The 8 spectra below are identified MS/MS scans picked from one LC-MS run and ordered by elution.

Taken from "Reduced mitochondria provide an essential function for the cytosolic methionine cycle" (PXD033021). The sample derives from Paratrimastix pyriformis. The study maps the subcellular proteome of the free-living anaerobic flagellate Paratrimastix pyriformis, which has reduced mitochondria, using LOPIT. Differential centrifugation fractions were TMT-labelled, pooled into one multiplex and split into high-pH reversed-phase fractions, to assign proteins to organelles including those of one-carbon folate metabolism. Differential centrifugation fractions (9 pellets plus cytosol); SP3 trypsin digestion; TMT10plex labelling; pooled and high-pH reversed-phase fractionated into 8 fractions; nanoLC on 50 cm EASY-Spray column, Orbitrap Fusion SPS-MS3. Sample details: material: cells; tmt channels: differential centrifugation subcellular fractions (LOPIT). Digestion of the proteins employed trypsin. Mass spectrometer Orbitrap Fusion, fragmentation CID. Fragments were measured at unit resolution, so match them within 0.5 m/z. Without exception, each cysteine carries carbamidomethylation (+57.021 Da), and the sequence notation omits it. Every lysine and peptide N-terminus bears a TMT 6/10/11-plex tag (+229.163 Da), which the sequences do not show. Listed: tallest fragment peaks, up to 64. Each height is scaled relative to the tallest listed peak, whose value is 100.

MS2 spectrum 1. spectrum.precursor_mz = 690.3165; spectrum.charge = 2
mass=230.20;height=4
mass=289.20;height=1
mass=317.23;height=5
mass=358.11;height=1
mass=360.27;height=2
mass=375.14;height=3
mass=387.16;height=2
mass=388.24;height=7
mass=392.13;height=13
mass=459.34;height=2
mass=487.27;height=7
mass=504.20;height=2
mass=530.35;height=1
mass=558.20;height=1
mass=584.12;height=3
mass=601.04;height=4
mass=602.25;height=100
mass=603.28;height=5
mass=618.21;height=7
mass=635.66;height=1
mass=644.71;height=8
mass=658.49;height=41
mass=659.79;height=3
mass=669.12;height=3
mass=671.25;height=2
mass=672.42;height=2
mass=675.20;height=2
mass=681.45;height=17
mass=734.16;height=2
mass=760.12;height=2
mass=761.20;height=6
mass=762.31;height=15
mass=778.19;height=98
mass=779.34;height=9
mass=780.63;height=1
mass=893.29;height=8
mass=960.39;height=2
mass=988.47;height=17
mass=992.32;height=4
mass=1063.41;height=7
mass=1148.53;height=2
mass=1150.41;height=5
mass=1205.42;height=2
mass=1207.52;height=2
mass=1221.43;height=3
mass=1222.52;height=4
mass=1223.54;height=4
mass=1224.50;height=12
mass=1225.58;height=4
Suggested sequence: SAVDCPECGR
Estimated confidence: 0.99
Calculated mass: 1378.6172 Da
Precursor mass error: +0.9 ppm
Bond coverage: 7 of 9
Organism: Paratrimastix pyriformis
Neutral mass: 1378.618 Da
Peak labels: 289.20 -> a(1), 317.23 -> b(1), 375.14 -> y(3)-NH3, 388.24 -> b(2), 392.13 -> y(3), 459.34 -> a(3), 487.27 -> b(3), 602.25 -> b(4), 603.28 -> b(4) isotope, 618.21 -> y(5), 681.45 -> precursor-H2O^2+, 761.20 -> y(6)-NH3, 762.31 -> b(5), 778.19 -> y(6), 779.34 -> y(6) isotope, 893.29 -> y(7), 988.47 -> b(7), 992.32 -> y(8), 1063.41 -> y(9), 1148.53 -> b(8)

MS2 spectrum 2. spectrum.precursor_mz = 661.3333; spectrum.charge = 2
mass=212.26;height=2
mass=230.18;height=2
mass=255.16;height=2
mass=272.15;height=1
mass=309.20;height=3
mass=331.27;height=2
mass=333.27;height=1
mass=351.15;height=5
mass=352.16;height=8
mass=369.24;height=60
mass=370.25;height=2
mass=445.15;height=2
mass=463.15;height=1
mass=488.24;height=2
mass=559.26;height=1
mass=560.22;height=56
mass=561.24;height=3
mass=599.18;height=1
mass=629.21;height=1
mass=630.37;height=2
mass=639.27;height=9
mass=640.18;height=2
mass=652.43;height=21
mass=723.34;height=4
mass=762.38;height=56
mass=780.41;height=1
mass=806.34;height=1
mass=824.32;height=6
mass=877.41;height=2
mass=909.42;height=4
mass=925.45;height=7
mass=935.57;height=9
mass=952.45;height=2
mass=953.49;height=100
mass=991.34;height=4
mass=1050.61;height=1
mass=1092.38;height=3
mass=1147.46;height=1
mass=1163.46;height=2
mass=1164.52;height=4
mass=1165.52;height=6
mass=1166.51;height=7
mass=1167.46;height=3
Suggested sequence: TNDYTEPPR
Estimated confidence: 0.99
Calculated mass: 1320.6513 Da
Precursor mass error: +0.6 ppm
Bond coverage: 7 of 8
Organism: Paratrimastix pyriformis
Neutral mass: 1320.652 Da
Peak labels: 255.16 -> y(2)-NH3, 272.15 -> y(2), 331.27 -> b(1), 351.15 -> y(3)-H2O, 352.16 -> y(3)-NH3, 369.24 -> y(3), 370.25 -> y(3) isotope, 445.15 -> b(2), 560.22 -> b(3), 561.24 -> b(3) isotope, 652.43 -> precursor-H2O^2+, 723.34 -> b(4), 762.38 -> y(6), 806.34 -> b(5)-H2O, 824.32 -> b(5), 925.45 -> a(6), 935.57 -> b(6)-H2O, 953.49 -> b(6), 991.34 -> y(8)

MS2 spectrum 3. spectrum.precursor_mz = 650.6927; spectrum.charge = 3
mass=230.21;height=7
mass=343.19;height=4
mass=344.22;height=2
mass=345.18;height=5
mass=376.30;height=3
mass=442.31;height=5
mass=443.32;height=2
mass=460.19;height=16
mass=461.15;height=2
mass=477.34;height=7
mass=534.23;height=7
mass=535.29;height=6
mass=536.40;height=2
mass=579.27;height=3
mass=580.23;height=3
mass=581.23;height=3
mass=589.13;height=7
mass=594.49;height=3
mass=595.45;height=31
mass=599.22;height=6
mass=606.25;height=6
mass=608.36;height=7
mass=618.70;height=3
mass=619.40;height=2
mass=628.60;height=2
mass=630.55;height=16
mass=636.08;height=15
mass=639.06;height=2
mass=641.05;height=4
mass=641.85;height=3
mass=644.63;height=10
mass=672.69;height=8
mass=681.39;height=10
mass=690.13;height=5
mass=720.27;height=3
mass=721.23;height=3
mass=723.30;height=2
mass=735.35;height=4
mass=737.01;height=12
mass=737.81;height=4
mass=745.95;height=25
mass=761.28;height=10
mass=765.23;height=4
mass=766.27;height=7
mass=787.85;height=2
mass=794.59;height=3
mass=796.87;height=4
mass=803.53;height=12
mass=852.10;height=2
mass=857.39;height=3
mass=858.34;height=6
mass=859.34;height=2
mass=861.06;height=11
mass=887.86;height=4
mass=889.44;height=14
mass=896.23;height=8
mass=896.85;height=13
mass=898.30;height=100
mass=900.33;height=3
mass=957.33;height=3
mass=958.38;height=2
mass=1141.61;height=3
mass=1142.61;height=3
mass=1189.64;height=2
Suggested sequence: DDETAPKEETK
Estimated confidence: 0.99
Calculated mass: 1949.0562 Da
Precursor mass error: +0.0 ppm
Bond coverage: 10 of 10
Organism: Paratrimastix pyriformis
Neutral mass: 1949.056 Da
Peak labels: 345.18 -> b(1), 376.30 -> y(1), 460.19 -> b(2), 461.15 -> b(2) isotope, 477.34 -> y(2), 589.13 -> b(3), 595.45 -> y(6)^2+, 606.25 -> y(3), 608.36 -> b(7)^2+, 630.55 -> y(7)^2+, 644.63 -> precursor-H2O^3+, 672.69 -> b(8)^2+ or y(8)-H2O^2+, 681.39 -> y(8)^2+, 735.35 -> y(4), 737.01 -> y(9)-H2O^2+, 745.95 -> y(9)^2+, 761.28 -> b(5), 787.85 -> b(10)^2+, 803.53 -> y(10)^2+, 858.34 -> b(6), 859.34 -> b(6) isotope, 1189.64 -> y(6)

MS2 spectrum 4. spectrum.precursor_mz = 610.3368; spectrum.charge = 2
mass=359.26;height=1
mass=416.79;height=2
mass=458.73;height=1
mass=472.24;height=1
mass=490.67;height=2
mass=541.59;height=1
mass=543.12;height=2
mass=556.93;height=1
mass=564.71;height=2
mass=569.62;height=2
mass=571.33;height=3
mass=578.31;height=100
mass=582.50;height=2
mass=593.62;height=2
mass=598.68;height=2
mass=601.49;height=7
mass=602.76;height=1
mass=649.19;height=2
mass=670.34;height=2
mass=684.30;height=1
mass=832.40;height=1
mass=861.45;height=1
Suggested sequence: ELVVGGM[Oxidation]NR
Estimated confidence: 0.90
Calculated mass: 1218.6593 Da
Precursor mass error: -0.2 ppm
Bond coverage: 2 of 8
Organism: Paratrimastix pyriformis
Neutral mass: 1218.659 Da
Peak labels: 571.33 -> b(3), 601.49 -> precursor-H2O^2+, 670.34 -> b(4)

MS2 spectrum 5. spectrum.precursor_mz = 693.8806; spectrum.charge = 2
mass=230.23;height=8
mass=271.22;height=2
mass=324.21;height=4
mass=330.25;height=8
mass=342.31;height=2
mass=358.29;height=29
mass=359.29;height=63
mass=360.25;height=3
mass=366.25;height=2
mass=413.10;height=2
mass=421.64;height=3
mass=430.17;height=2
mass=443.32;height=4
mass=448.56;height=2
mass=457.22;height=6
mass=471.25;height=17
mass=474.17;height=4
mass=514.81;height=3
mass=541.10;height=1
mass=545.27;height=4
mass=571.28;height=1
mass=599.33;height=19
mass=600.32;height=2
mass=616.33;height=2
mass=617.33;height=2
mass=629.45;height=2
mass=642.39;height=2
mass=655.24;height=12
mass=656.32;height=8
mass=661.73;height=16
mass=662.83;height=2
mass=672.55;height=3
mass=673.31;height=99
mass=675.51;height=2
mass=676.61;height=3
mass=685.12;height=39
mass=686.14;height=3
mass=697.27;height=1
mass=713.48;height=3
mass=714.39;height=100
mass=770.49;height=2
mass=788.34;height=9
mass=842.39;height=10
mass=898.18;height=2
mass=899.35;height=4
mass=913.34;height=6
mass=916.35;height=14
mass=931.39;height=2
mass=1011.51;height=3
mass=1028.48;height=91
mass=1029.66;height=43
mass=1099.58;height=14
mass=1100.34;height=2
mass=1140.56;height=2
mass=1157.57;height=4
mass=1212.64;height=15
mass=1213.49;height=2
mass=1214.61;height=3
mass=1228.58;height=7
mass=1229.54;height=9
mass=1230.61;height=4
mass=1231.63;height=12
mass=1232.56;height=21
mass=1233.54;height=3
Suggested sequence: QIQDQADALR
Estimated confidence: 0.99
Calculated mass: 1385.7466 Da
Precursor mass error: +0.0 ppm
Bond coverage: 9 of 9
Organism: Paratrimastix pyriformis
Neutral mass: 1385.747 Da
Peak labels: 330.25 -> a(1), 358.29 -> b(1), 359.29 -> y(3), 360.25 -> y(3) isotope, 443.32 -> a(2), 457.22 -> y(4)-NH3, 471.25 -> b(2), 474.17 -> y(4), 545.27 -> y(5), 599.33 -> b(3), 600.32 -> b(3) isotope, 655.24 -> y(6)-H2O, 673.31 -> y(6), 685.12 -> precursor-H2O^2+, 714.39 -> b(4), 788.34 -> y(7), 842.39 -> b(5), 899.35 -> y(8)-NH3, 913.34 -> b(6), 916.35 -> y(8), 1028.48 -> b(7), 1029.66 -> b(7) isotope, 1099.58 -> b(8), 1212.64 -> b(9), 1213.49 -> b(9) isotope

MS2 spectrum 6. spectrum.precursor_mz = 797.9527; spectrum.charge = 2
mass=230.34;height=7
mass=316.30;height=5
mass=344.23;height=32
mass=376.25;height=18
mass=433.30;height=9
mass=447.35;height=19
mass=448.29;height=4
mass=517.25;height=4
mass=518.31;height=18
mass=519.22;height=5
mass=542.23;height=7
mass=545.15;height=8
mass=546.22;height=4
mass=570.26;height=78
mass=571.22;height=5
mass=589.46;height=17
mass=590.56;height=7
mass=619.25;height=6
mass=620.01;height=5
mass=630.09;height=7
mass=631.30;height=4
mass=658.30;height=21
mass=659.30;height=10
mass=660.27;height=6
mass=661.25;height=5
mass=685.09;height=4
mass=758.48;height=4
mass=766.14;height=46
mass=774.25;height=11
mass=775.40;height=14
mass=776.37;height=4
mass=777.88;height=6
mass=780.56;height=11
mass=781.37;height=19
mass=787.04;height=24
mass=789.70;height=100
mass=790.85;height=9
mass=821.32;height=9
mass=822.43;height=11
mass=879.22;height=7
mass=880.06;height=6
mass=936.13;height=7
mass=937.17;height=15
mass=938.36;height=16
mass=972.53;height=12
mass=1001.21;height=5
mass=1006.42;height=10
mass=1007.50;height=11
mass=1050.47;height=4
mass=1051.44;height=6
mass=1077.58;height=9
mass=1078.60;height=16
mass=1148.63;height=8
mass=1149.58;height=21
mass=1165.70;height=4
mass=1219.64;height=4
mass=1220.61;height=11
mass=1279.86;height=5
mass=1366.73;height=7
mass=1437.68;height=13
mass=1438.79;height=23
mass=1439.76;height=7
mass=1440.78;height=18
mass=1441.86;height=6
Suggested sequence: SNNLYNAAAAK
Estimated confidence: 0.99
Calculated mass: 1593.8881 Da
Precursor mass error: +1.8 ppm
Bond coverage: 7 of 10
Organism: Paratrimastix pyriformis
Neutral mass: 1593.891 Da
Peak labels: 376.25 -> y(1), 447.35 -> y(2), 448.29 -> y(2) isotope, 517.25 -> a(3), 518.31 -> y(3), 519.22 -> y(3) isotope, 545.15 -> b(3), 589.46 -> y(4), 590.56 -> y(4) isotope, 658.30 -> b(4), 659.30 -> b(4) isotope, 774.25 -> y(6), 821.32 -> b(5), 1006.42 -> b(7), 1050.47 -> y(8), 1077.58 -> b(8), 1148.63 -> b(9), 1219.64 -> b(10)

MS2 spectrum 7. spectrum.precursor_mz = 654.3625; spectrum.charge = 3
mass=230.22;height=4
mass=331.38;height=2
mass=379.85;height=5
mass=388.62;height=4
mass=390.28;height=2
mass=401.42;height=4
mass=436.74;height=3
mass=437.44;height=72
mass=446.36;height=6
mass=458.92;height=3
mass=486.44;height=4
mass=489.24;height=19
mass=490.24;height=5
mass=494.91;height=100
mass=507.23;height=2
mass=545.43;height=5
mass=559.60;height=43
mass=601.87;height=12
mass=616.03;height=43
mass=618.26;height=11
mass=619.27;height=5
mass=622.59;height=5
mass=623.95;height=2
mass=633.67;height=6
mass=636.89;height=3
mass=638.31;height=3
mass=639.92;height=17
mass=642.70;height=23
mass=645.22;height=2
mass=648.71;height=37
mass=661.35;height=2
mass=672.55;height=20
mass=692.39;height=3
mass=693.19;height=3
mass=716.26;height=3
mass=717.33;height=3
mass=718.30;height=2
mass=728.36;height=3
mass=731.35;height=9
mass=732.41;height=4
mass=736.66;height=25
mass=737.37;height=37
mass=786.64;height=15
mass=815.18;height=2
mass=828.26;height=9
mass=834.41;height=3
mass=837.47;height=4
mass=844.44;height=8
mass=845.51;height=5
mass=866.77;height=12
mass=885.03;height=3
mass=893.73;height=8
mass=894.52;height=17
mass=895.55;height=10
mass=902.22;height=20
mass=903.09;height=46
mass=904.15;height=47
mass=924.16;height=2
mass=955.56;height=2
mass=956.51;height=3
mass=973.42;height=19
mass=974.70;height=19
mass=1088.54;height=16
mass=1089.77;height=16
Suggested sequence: GKNDDELIEVTNR
Estimated confidence: 0.99
Calculated mass: 1960.0631 Da
Precursor mass error: +1.3 ppm
Bond coverage: 9 of 12
Organism: Paratrimastix pyriformis
Neutral mass: 1960.066 Da
Peak labels: 379.85 -> b(3)^2+, 390.28 -> y(3), 437.44 -> b(4)^2+, 489.24 -> y(4), 490.24 -> y(4) isotope, 494.91 -> b(5)^2+, 559.60 -> b(6)^2+, 616.03 -> b(7)^2+, 618.26 -> y(5), 619.27 -> y(5) isotope, 648.71 -> precursor-H2O^3+, 672.55 -> b(8)^2+, 731.35 -> y(6), 732.41 -> y(6) isotope, 737.37 -> b(9)^2+, 786.64 -> b(10)^2+, 828.26 -> b(11)-H2O^2+ or b(11)-NH3^2+, 844.44 -> y(7), 845.51 -> y(7) isotope, 893.73 -> b(12)^2+, 973.42 -> y(8), 1088.54 -> y(9)

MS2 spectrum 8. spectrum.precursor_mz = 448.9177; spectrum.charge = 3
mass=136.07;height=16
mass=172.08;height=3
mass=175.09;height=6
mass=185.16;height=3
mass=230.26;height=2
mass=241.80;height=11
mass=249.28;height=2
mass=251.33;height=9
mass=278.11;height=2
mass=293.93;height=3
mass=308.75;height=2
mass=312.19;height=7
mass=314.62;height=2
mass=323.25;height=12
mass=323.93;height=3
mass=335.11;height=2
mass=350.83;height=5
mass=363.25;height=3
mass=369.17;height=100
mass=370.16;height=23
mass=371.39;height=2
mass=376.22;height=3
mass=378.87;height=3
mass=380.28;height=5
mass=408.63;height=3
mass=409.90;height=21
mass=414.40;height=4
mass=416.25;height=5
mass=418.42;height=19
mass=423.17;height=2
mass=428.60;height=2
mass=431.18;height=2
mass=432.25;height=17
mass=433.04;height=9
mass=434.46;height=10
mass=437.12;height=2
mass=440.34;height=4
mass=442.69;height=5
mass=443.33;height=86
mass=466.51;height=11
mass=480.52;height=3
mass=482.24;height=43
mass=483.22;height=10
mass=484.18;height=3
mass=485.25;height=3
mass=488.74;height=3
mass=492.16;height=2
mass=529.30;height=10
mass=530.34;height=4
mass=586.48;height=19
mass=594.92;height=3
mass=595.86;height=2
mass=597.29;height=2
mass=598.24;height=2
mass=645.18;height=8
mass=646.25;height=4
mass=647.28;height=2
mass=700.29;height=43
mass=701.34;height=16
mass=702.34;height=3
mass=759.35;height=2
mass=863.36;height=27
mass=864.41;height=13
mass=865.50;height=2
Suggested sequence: WIGNYLGHR
Estimated confidence: 0.99
Calculated mass: 1343.7301 Da
Precursor mass error: +0.8 ppm
Bond coverage: 8 of 8
Organism: Paratrimastix pyriformis
Neutral mass: 1343.731 Da
Peak labels: 136.07 -> imm(Y), 175.09 -> y(1), 185.16 -> y(3)^2+, 241.80 -> y(4)^2+, 312.19 -> y(2), 323.25 -> y(5)^2+, 350.83 -> b(4)^2+, 369.17 -> y(3), 370.16 -> y(3) isotope, 380.28 -> y(6)^2+, 408.63 -> y(7)^2+, 416.25 -> b(1), 432.25 -> b(5)^2+, 482.24 -> y(4), 483.22 -> y(4) isotope, 488.74 -> b(6)^2+, 529.30 -> b(2), 530.34 -> b(2) isotope, 645.18 -> y(5), 646.25 -> y(5) isotope, 700.29 -> b(4), 701.34 -> b(4) isotope, 759.35 -> y(6), 863.36 -> b(5), 864.41 -> b(5) isotope